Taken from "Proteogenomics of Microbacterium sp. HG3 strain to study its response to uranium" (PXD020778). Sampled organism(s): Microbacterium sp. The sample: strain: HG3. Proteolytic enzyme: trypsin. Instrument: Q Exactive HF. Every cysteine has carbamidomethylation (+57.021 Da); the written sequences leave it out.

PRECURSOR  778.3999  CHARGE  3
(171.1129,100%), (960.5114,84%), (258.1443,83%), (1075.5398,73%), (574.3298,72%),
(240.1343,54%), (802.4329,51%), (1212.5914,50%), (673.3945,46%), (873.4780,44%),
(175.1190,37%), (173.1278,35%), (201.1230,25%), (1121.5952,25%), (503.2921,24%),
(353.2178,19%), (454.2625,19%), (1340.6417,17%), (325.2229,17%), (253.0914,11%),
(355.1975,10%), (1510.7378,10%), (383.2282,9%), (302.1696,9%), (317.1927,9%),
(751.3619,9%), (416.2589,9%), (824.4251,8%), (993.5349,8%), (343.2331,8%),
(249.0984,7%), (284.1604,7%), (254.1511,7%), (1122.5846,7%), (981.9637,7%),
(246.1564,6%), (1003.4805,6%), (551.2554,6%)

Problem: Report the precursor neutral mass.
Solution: Take the m/z, subtract 1.00728, multiply what remains by 3, and you get 2332.178 Da.

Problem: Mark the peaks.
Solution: y1 +R at 175.1190 | y2 +A at 246.1564 | y3 +A at 317.1927 | y4 +V at 416.2589 | y5 +S at 503.2921 | y6 +A at 574.3298 | y7 +V at 673.3945 | y8 +E at 802.4329 | y9 +A at 873.4780 | y10 +S at 960.5114 | y11 +D at 1075.5398 | y12 +H at 1212.5914 | y13 +Q at 1340.6417 | b2 +VA at 171.1129 | b3 +S at 258.1443 | b10 at 993.5349 | b11 +Q at 1121.5952 | b3-H2O at 240.1343 | b4-H2O at 353.2178 | b5-H2O at 454.2625 | internal-SL-CO at 173.1278 | internal-SL at 201.1230 | internal-DH at 253.0914 | internal-SLT-H2O at 284.1604 | internal-SLT at 302.1696

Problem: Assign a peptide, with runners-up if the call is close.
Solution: VASLTVDHGLQHDSAEVASVAAR [very strong, 99%]